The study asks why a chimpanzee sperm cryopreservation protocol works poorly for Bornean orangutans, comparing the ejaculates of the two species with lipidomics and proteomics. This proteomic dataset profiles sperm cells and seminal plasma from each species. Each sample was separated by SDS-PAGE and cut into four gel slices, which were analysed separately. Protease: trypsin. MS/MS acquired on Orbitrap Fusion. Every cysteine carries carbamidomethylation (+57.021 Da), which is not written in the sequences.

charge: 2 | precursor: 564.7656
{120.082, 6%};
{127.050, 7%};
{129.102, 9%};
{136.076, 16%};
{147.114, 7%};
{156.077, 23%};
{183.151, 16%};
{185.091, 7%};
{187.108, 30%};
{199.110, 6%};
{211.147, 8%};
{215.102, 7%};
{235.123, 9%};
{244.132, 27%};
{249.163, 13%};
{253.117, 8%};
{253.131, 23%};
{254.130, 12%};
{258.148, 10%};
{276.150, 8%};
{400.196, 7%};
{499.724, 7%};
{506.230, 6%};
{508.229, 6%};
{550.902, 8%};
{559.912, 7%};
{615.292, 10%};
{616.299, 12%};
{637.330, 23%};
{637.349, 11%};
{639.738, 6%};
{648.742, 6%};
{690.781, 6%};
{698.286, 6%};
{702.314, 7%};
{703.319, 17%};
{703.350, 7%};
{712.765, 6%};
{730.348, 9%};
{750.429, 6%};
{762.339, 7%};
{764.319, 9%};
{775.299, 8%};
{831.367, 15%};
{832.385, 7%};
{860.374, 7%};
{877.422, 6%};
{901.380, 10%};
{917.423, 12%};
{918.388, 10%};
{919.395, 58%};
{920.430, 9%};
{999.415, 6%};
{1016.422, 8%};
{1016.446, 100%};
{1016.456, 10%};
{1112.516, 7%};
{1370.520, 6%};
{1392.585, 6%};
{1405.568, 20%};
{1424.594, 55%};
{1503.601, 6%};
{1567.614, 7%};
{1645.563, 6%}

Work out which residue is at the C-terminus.
Histidine (H).

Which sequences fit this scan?
LPSESSQFPH
Chance of being right: 0.99
Alternatives: n/a

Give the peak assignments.
y1 = 156.077, y2 = 253.131, a2 = 183.151, y7 = 831.367, y8 = 918.388, y8-NH3 = 901.380, y5 = 615.292, b2 = 211.147, y3 = 400.196, y6 = 702.314, imm F = 120.082, y9^2 = 508.229

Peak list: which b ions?
b2.

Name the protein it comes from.
Semenogelin I isoform a preproprotein (SEMG1, A4K2P2, Pan troglodytes), residues 32 to 41 (other genes whose proteins hold it: 1).

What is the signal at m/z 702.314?
The peak at m/z 702.314 comes from y6, that is, the last 6 residues (SSQFPH), charge 1+.